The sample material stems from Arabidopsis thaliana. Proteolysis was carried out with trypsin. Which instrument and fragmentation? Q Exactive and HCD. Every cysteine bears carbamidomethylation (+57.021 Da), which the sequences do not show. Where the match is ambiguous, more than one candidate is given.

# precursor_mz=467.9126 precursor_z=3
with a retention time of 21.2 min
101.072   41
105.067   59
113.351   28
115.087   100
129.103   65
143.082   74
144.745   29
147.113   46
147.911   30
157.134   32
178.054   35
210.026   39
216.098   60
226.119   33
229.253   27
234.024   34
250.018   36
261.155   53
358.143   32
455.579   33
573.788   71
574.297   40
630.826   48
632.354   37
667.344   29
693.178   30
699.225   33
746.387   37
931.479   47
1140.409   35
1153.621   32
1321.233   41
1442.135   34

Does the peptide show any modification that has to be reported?
Negative.

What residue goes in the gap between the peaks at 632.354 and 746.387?
The interval measures 114.033 and matches asparagine (N), residue mass 114.043.

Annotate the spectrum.
115.087 = a2, 143.082 = b2, 573.788 = y10^2, 129.103 = y1-H2O, 931.479 = y8, 147.113 = y1, 101.072 = Q immonium, 632.354 = y5, 746.387 = y6

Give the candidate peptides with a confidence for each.
AALSQANNGWNKK 99%

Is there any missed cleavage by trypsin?
Number missed: 1, directly after K12.

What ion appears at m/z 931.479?
The signal at m/z 931.479 is annotated y8: the last 8 residues (ANNGWNKK), charge 1+.

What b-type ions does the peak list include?
b2.